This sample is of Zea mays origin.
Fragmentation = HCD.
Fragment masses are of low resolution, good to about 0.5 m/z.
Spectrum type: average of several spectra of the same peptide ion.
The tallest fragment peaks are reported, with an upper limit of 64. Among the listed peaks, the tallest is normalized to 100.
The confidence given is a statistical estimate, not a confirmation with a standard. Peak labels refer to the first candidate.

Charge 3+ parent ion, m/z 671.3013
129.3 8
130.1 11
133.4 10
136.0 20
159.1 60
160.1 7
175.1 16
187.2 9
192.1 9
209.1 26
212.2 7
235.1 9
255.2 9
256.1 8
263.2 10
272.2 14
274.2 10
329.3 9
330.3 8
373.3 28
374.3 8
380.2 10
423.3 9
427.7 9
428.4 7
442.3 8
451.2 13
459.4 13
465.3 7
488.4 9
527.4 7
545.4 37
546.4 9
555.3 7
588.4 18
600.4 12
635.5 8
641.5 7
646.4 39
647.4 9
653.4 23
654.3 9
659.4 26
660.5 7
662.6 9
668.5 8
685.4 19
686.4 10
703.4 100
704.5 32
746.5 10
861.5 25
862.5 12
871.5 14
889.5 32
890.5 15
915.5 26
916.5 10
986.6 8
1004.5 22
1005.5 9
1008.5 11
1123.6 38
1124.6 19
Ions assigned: 175.1 -> y1 | 272.2 -> y2 | 373.3 -> y3 | 187.2 -> y3(2+) | 488.4 -> y4 | 545.4 -> y5 | 646.4 -> y6 | 703.4 -> y7 | 889.5 -> y8 | 1004.5 -> y9 | 209.1 -> b2 | 588.4 -> b7 | 659.4 -> b8 | 746.5 -> b9 | 861.5 -> b10 | 1008.5 -> b11 | 1123.6 -> b12 | 255.2 -> y2-NH3 | 527.4 -> y5-H2O | 685.4 -> y7-H2O | 668.5 -> y12-H2O(2+) | 641.5 -> b8-H2O | 159.1 -> imm W | 374.3 -> y3 iso1 | 546.4 -> y5 iso1 | 647.4 -> y6 iso1 | 660.5 -> b8 iso1 | 704.5 -> y7 iso1 | 862.5 -> b10 iso1 | 890.5 -> y8 iso1 | 1005.5 -> y9 iso1 | 1124.6 -> b12 iso1
Candidate: AHPGGPAASDFDWGTGDTPR
Confidence in the match: 99%
Mods: none
Chemical formula: C87H122N26O30
Bond coverage: 14 of 19
Order not fixed by the main ion series: A1-H2, P3-A7